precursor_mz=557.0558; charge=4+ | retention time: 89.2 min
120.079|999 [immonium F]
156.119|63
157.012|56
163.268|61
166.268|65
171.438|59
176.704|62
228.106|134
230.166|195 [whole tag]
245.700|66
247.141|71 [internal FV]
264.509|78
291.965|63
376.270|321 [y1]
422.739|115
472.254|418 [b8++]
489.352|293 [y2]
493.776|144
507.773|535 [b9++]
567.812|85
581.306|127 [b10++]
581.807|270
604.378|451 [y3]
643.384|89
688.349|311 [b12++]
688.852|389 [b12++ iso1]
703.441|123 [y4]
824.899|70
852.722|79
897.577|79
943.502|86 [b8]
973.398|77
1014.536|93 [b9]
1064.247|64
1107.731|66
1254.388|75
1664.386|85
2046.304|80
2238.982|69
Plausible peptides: {"[+229.1629]-RGSEGGVAAFVDFVDIK[+229.1629]": "very strong"}
Mods: a TMT 6/10/11-plex tag on the N-terminus and a TMT 6/10/11-plex tag on K17
Molecular formula: C95[13C]8H163N23[15N]2O29
Calculated mass: 2224.2258 Da
Error: -14.2 ppm
Intensity explained: 67%
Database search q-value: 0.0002
Measured neutral mass: 2224.194 Da
Residues the ladder does not order: R1-A8, V11-D12

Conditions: The origin of the sample is Mus musculus. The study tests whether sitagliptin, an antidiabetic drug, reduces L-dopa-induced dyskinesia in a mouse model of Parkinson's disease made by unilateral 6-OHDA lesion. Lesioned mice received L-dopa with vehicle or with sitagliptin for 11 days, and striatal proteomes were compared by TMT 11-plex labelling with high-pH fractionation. Sample details: run type: fraction series; material: striatum; mixed conditions: vehicle + L-dopa and sitagliptin + L-dopa; fraction: fraction 05. Cleavage enzyme: trypsin. MS/MS on Orbitrap Exploris 240, fragmentation by HCD.